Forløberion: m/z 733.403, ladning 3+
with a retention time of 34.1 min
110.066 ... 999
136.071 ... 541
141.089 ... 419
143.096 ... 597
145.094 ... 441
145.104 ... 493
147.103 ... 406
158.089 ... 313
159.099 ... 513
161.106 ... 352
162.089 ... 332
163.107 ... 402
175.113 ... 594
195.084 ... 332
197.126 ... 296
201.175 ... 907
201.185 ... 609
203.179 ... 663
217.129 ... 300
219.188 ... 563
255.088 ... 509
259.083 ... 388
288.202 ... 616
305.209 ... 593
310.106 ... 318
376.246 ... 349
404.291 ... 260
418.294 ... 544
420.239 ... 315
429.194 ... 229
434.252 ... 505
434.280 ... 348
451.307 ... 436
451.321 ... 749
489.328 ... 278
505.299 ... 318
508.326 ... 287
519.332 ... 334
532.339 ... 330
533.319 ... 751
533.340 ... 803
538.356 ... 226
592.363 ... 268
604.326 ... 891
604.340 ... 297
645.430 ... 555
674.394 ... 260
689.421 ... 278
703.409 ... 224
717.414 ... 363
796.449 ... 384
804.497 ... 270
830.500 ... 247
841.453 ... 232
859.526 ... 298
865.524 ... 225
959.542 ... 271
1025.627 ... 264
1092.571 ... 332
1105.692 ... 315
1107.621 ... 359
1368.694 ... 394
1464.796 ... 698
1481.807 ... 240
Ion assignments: 158.089 (y1-NH3+), 418.294 (b1+), 533.319 (b2+), 604.326 (y6+), 717.414 (y7+), 830.500 (y8+), 959.542 (y9+), 1092.571 (b7+), 1368.694 (b9+), 1481.807 (b10+)
Putative peptide: (itraq8)-IDIHGHDFELIPFGAGR (prob. 90%)
Modified residues: an iTRAQ 8-plex tag on the N-terminus; Elemental formula: C94[13C]7H152N27[15N]O27; Monoisotopic mass: 2197.1587 Da; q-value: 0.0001; Stretches of unproven order: I3-D7, P12-R17

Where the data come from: The origin of the sample is Arachis hypogaea. Conditions of this sample: run type: fraction series; material: shell; extract: high-pH reversed-phase peptide fraction; itraq channels: mixed treatment conditions. The digesting enzyme was trypsin. Acquisition was done on TripleTOF 5600.